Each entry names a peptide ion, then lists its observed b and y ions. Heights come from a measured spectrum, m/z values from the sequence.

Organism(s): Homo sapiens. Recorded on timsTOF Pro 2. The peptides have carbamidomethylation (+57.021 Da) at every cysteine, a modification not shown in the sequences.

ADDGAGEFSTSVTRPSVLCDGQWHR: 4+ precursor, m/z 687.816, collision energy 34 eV
* 430.157 86% b5
* 683.337 16% y5
* 763.289 99% b8
* 798.364 61% y6
* 806.394 40% y13++
* 899.444 81% y15++
* 949.968 100% y16++
* 958.395 73% y7
* 993.484 83% y17++
* 1067.018 79% y18++
* 1131.540 56% y19++

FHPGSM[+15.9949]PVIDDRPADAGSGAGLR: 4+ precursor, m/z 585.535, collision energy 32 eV
* 285.135 93% b2
* 337.142 7% b6++
* 345.224 33% y3
* 385.668 25% b7++
* 439.209 27% b4
* 473.283 28% y5
* 526.241 52% b5
* 560.315 46% y6
* 564.299 100% y12++
* 617.337 24% y7
* 621.813 43% y13++
* 673.276 48% b6
* 679.326 34% y14++
* 688.374 23% y8
* 735.868 56% y15++
* 768.867 30% b14++
* 785.403 30% y16++
* 803.401 30% y9
* 826.380 22% b15++
* 833.929 6% y17++
* 869.397 14% b8
* 874.438 21% y10
* 971.490 34% y11

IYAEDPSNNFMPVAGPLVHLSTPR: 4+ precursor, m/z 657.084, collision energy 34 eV
* 460.251 64% y4
* 510.303 54% y9++
* 573.336 64% y5
* 574.333 100% y11++
* 592.261 70% b5
* 672.393 97% y13++
* 710.394 74% y6
* 776.346 42% b7
* 809.463 60% y7
* 890.389 58% b8
* 922.547 64% y8
* 1004.432 47% b9
* 1019.600 82% y9
* 1147.658 58% y11

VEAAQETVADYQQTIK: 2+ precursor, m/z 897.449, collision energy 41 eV
* 229.118 56% b2
* 300.155 92% b3
* 361.245 41% y3
* 371.193 50% b4
* 499.251 43% b5
* 617.362 20% y5
* 628.294 71% b6
* 729.341 30% b7
* 780.425 67% y6
* 828.410 40% b8
* 895.452 39% y7
* 899.447 37% b9
* 966.489 100% y8
* 1014.474 31% b10
* 1065.557 30% y9
* 1166.605 31% y10
* 1295.648 29% y11
* 1423.706 23% y12
* 1433.654 13% b13

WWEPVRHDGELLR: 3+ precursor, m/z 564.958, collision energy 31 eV
* 288.203 25% y2
* 373.166 22% b2
* 401.287 49% y3
* 420.222 38% y7++
* 498.273 34% y8++
* 530.330 29% y4
* 587.351 57% y5
* 596.333 100% y10++
* 660.855 98% y11++
* 702.378 43% y6
* 753.894 48% y12++
* 839.437 52% y7

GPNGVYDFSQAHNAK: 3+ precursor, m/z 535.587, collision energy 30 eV
* 469.252 100% y4
* 509.241 57% y9++
* 540.289 69% y5
* 590.773 56% y10++
* 640.307 77% y11++
* 668.347 33% y6
* 668.818 77% y12++
* 755.379 25% y7
* 902.448 30% y8
* 1017.475 44% y9
* 1180.538 39% y10